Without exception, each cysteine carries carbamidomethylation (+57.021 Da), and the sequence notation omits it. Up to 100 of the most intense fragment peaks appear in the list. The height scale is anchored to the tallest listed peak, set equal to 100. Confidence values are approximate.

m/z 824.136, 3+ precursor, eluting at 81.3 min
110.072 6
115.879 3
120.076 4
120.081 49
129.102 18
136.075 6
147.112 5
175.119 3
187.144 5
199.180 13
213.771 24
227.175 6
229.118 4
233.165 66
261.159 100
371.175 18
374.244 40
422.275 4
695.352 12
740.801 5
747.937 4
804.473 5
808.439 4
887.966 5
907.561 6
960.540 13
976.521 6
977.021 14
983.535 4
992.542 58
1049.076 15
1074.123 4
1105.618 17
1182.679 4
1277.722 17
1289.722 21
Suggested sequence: FLIIPLHSLM[Oxidation]PTVNQTQVFKK
Estimated confidence: fairly high
Competing matches: none close
Modifications: oxidation on M10; Formula: C116H188N28O29S; Bond coverage: 6 of 20; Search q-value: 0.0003; Protein's organism: Mus musculus; Order not shown by the fragments: F1-L2, I4-M10, P11-V13, N14-V18, F19-K20
Labelled peaks:
imm(H)	110.072
imm(F)	120.081
y1-H2O	129.102
y1	147.112
internal LI-CO	199.180
internal LI	227.175
a2	233.165
b2	261.159
b3	374.244
y3	422.275
internal PLHSLM[Oxidation]	695.352
y17-H2O(2+)	983.535
y8	992.542
y18(2+)	1049.076
y19(2+)	1105.618
y11	1289.722

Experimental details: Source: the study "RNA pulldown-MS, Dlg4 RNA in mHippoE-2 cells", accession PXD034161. The sample was prepared from Mus musculus. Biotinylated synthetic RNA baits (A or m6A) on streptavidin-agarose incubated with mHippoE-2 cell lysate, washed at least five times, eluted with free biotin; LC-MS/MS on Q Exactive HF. Conditions of this sample: strain: mHippoE-2; material: hippocampal cell line lysate; extract: RNA pulldown, streptavidin-agarose, biotin elution. Digestion of the proteins employed trypsin. Measured on Q Exactive HF.